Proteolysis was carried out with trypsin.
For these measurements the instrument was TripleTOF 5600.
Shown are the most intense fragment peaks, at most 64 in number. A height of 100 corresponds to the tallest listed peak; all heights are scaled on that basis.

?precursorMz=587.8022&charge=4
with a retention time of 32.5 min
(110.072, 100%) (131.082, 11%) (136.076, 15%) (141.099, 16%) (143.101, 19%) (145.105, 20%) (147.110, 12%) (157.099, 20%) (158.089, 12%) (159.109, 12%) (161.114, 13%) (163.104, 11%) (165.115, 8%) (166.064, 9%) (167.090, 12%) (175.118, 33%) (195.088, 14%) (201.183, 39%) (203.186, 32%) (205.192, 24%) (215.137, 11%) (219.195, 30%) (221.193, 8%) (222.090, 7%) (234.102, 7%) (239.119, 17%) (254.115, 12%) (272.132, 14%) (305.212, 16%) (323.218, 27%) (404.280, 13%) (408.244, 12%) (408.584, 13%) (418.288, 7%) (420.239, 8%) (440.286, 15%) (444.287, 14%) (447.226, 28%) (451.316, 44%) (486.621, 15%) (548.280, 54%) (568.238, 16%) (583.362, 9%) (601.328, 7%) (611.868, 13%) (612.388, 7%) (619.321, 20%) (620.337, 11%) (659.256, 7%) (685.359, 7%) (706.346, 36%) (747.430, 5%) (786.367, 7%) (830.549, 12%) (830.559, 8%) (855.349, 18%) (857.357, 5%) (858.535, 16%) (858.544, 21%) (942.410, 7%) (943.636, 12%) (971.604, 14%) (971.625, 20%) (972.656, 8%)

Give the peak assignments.
H immonium at 110.07, y1 at 175.12, y2-NH3 at 272.13, tag ion at 305.21, b9+++ at 408.24, y4 at 447.23, y5 at 548.28, b8++ at 583.36, b9++ at 611.87, y6 at 619.32, y7 at 706.35, b12++ at 747.43, a5 at 830.55, y8 at 855.35, b5 at 858.54, a6 at 943.64, b6 at 971.63

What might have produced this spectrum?
[iTRAQ8plex]-RVLGQLHGGPSSC[Methylthio]SATGTNR (0.99)

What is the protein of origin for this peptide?
Protease 1 (P15636, Achromobacter lyticus), residues 409 to 428.

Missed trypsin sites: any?
1 in total, after R1.

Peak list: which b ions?
b5, b6, b8, b9 and b12.